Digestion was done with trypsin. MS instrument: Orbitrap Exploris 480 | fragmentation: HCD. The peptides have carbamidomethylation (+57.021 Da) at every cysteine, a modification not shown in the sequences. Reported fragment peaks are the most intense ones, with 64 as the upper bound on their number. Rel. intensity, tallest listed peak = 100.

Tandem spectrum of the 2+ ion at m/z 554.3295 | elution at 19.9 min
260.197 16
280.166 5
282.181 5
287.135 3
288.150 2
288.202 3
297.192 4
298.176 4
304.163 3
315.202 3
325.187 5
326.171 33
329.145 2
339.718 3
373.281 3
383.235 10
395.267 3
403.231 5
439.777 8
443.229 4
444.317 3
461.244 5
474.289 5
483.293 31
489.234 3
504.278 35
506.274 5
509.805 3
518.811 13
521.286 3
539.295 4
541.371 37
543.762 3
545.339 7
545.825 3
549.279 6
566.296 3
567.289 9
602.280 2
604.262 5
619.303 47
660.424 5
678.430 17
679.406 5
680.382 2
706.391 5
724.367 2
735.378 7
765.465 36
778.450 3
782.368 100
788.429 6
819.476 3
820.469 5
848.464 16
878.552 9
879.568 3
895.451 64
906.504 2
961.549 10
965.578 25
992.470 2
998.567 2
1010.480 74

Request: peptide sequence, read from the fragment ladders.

The precursor m/z of 554.3295 at charge 2+ translates to a neutral mass of 1106.644 Da.

y fragments, read from the C-terminus, starting with one water and one proton (19.018):
y2 260.197: +241.179 = a gap consistent with K + L/I
y3 373.281: +113.084 = L/I
y4 444.317: +71.036 = A
y5 541.371: +97.054 = P
y6 678.430: +137.059 = H
y7 765.465: +87.035 = S
y8 878.552: +113.087 = L/I
y9 965.578: +87.026 = S
Gap between the last y ion and the whole peptide (MH+): 142.07 = a gap consistent with A + A

b series, N-terminal end first, starting from the mass of a proton (1.007):
b(n) 567.289: +566.282 = an unread stretch
b(n) 735.378: +168.089 = a gap consistent with A + P
b(n) 848.464: +113.086 = L/I
b(n) 961.549: +113.085 = L/I
What is left from the last b ion to MH+ less water: 128.09 = K

Result: [142.07 Da]SLSHPALLK, incomplete where a mass is shown. L stands for leucine or isoleucine, which have the same mass.

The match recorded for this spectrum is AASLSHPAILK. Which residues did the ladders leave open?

142.07 Da is AA, whose residues add up to 142.074.
Peptide mass: 1106.645 Da (calculated).

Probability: 99%
Annotation: y5 = 541.371, y7 = 765.465, y9(2+) = 483.293, y9 = 965.578, y6 = 678.430, b9 = 848.464, y2 = 260.197, y10(2+) = 518.811, b10 = 961.549, y7(2+) = 383.235, y8 = 878.552, b6 = 567.289, y8(2+) = 439.777, b8 = 735.378, b6-H2O = 549.279, y9-H2O(2+) = 474.289, b4-H2O = 325.187, int. PAI = 282.181, a9 = 820.469, a6 = 539.295, y3 = 373.281, int. PAIL = 395.267, y6(2+) = 339.718, y4 = 444.317, y10-H2O(2+) = 509.805